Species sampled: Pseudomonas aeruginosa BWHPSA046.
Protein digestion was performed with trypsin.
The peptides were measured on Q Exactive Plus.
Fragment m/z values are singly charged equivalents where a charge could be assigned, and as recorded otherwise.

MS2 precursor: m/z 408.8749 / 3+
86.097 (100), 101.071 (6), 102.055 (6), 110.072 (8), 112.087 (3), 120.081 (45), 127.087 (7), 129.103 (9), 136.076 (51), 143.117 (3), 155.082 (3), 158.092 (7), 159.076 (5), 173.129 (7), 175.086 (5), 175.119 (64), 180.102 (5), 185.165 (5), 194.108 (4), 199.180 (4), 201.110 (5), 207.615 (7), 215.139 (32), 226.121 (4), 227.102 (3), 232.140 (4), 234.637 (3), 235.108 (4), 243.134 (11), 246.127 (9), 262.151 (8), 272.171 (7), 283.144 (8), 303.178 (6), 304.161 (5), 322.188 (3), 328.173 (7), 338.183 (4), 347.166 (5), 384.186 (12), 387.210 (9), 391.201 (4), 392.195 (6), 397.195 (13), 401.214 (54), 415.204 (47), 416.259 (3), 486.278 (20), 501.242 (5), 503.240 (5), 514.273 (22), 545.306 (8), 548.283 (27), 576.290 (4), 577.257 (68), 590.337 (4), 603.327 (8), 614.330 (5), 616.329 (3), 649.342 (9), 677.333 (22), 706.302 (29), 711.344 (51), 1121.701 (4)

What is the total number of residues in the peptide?
10 residues long.

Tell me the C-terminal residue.
Arginine, R.

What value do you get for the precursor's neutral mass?
Taking the proton mass 1.00728 off the m/z and then multiplying by 3 gives 1223.603 Da.

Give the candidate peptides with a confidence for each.
1) RGNSVYFPER - high, 99%

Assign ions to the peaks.
175.119 y1
304.161 y2
401.214 y3
201.110 y3^2+
548.283 y4
711.344 y5
328.173 b3
415.204 b4
514.273 b5
677.333 b6
158.092 y1-17
384.186 y3-17
397.195 b4-18
387.210 a4
486.278 a5
649.342 a6
227.102 internal-PE
102.055 Imm-E
112.087 Imm-R-17
120.081 Imm-F
136.076 Imm-Y

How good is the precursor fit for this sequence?
Theory gives m/z 408.8755; the error is then -1.5 ppm.

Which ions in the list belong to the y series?
y1, y2, y3, y4 and y5.

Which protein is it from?
Ribonuclease R (rnr, A0A509JGU8), residues 323 to 332 (shared; other genes: 1).

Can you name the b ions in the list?
b3, b4, b5 and b6.